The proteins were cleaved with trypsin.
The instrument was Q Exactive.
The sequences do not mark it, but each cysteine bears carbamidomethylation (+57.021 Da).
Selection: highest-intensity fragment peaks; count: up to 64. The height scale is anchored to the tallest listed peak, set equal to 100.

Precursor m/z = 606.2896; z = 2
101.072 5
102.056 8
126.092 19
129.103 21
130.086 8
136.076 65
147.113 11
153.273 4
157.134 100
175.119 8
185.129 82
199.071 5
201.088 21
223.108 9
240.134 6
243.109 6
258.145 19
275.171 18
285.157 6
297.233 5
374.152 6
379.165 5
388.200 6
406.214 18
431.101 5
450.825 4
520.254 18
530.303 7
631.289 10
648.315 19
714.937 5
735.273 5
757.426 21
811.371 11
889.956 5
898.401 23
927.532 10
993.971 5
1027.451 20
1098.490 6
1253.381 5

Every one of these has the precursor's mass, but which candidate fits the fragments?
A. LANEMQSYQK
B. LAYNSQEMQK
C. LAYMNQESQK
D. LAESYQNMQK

D, peptide LAESYQNMQK. Matched b and y ions by option: 5 for A, 6 for B, 5 for C and 10 for D.

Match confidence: near certain
Matched peaks: 147.11 (y1), 275.17 (y2), 406.21 (y3), 520.25 (y4), 648.32 (y5), 811.37 (y6), 898.40 (y7), 1027.45 (y8), 1098.49 (y9), 185.13 (b2), 129.10 (y1-18), 130.09 (y1-17), 258.15 (y2-17), 388.20 (y3-18), 631.29 (y5-17), 157.13 (a2), 201.09 (internal AE), 243.11 (internal QN), 374.15 (internal QNM), 101.07 (imm. Q), 102.06 (imm. E), 136.08 (imm. Y)